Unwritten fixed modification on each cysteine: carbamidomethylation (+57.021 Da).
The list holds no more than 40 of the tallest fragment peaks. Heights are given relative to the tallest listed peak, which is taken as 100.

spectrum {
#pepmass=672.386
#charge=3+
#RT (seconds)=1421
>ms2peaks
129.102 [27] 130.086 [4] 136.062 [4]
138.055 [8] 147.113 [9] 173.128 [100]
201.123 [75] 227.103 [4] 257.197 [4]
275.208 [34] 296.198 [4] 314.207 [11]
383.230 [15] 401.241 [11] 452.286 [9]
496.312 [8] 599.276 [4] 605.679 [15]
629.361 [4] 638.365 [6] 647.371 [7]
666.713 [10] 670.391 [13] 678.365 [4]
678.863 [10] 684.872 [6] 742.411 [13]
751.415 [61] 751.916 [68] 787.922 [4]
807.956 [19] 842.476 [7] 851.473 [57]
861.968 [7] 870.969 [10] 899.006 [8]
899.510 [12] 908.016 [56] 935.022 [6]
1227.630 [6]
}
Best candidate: SLLSLPEKEDKKEKDKK, secure, 99%
Formula: C88H155N23O30 | Calculated monoisotopic mass: 2014.1310 Da | Share of listed intensity explained: 91% | Cleavages seen: 9 of 16 | Stretches of unproven order: S1-L2, P6-E7, K8-D10, E13-D15
Ions assigned: 147.11: y1 | 275.21: y2 | 647.37: y5 | 452.29: y7 2+ | 638.37: y10 2+ | 751.42: y12 2+ | 807.96: y13 2+ | 851.47: y14 2+ | 908.02: y15 2+ | 605.68: y15 3+ | 201.12: b2 | 314.21: b3 | 401.24: b4 | 870.97: b15 2+ | 935.02: b16 2+ | 129.10: y1-H2O | 130.09: y1-NH3 | 257.20: y2-H2O | 629.36: y5-H2O | 742.41: y12-H2O 2+ | 899.01: y15-H2O 2+ | 899.51: y15-NH3 2+ | 296.20: b3-H2O | 383.23: b4-H2O | 496.31: b5-H2O | 861.97: b15-H2O 2+ | 173.13: a2 | 666.71: p-NH3 3+ | 227.10: int. PE | 751.92: y12 2+ iso1

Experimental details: The sample material stems from Homo sapiens. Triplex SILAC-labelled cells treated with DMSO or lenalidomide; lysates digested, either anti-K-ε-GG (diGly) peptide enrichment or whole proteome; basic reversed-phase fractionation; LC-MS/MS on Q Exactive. Conditions of this sample: extract: whole proteome; method: triplex SILAC (light/medium/heavy), basic reversed-phase fractionation, Q Exactive; silac mix: light DMSO, medium lenalidomide 1 uM, heavy lenalidomide 10 uM; fraction: 02. Proteolysis was carried out with trypsin. The peptide ions were fragmented by HCD.